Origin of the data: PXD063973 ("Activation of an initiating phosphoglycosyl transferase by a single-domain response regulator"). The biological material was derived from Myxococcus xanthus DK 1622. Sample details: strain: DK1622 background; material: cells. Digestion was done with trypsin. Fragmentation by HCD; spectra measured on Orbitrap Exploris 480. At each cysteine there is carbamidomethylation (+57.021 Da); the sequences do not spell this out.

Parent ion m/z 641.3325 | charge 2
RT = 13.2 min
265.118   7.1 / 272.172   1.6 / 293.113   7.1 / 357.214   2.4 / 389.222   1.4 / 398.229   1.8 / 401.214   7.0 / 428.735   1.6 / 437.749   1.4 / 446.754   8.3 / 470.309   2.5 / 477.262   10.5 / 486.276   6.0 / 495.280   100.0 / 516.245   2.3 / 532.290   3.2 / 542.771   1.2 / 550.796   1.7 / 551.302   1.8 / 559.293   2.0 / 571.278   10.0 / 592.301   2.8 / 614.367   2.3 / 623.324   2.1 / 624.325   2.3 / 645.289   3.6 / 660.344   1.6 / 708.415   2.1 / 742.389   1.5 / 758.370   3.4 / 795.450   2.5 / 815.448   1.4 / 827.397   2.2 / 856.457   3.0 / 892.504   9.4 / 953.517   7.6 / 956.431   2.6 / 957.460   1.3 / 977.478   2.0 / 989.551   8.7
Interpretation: YEPPSHTPVVR (prob. 99%)
Modified residues: none
Calculated monoisotopic mass: 1280.6513 Da
Share of listed intensity explained: 66%
Bonds covered: 5 of 10
Protein match: Glycosyl transferase, group 1 (MXAN_2992, Q1D822)
Neutral mass: 1280.650 Da
Residues whose order the peaks leave open: Y1-E2, H6-T7, P8-R11
Peak identities: 470.309 [y4] | 708.415 [y6 +HT] | 795.450 [y7 +S] | 398.229 [y7²⁺] | 892.504 [y8 +P] | 446.754 [y8²⁺] | 989.551 [y9 +P] | 495.280 [y9²⁺] | 293.113 [b2 +YE] | 389.222 [y7-H2O²⁺] | 437.749 [y8-H2O²⁺] | 486.276 [y9-H2O²⁺] | 550.796 [y10-H2O²⁺] | 265.118 [a2] | 551.302 [y10-H2O²⁺ isotope]